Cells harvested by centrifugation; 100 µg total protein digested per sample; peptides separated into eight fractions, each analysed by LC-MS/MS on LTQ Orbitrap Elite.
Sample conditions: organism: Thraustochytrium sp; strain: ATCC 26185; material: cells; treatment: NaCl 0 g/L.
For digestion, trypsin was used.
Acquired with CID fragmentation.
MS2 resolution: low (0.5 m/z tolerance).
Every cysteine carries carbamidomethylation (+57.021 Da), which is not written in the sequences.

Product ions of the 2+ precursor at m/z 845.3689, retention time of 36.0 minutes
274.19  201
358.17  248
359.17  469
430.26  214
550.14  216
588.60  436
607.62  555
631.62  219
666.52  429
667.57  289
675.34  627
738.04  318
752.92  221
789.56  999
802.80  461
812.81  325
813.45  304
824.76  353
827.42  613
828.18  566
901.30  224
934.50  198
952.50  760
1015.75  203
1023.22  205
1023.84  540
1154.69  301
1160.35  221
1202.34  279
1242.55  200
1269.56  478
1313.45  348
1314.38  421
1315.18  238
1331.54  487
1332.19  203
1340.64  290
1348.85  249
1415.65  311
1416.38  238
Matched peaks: 359.17 = y3, 430.26 = y4, 588.60 = y6, 675.34 = y7, 789.56 = y8, 952.50 = y9, 1023.84 = y10, 1154.69 = y11, 1269.56 = y12, 1340.64 = y13, 901.30 = b7, 1331.54 = b12, 934.50 = y9-H2O, 1242.55 = b11-H2O
Suggested sequence: WYADMAYNSGTAPSR (prob. 99%)
Molecular formula: C74H104N20O24S
Calculated mass: 1688.7253 Da
Backbone bonds with an ion: 10 of 14
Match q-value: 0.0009
Observed mass: 1688.723 Da
Residues the ladder does not order: W1-Y2, G10-T11, P13-R15